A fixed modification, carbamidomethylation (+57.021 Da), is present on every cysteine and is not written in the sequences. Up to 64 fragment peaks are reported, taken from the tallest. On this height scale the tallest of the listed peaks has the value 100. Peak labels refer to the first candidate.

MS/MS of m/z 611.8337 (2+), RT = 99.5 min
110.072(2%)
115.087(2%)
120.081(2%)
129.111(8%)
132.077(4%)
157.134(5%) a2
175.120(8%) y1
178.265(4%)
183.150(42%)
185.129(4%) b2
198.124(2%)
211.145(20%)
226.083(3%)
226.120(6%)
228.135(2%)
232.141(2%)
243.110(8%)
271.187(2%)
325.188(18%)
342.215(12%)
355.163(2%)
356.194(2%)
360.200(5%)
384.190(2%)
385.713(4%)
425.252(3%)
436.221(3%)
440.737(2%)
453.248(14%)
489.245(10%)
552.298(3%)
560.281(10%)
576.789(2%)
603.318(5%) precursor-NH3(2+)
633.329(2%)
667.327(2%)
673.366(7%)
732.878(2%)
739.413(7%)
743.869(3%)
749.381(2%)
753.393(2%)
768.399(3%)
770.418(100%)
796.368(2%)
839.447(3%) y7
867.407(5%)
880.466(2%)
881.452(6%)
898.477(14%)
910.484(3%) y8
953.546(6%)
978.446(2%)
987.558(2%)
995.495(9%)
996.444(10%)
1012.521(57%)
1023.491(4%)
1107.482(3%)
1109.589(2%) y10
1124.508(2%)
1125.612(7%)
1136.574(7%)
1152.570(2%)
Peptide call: IAQAYMLTGVR
How sure: 90%
Modifications: none
Monoisotopic mass: 1221.6540 Da
Cleavages seen: 5 of 10
From protein: DNA polymerase III subunit gamma/tau (dnaX, Q2KDY5)
Measured neutral mass: 1221.653 Da
Order not fixed by the main ion series: Y5-V10

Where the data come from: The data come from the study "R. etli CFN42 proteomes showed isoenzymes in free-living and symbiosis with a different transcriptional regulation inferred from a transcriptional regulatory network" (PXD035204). Organism of origin: Rhizobium etli CFN 42. Sample details: strain: CFN42; material: bacteroids from root nodules; setting: symbiosis with Phaseolus vulgaris; time: 18 days post-inoculation. Enzyme used for proteolysis: trypsin. Instrument: LTQ, HCD.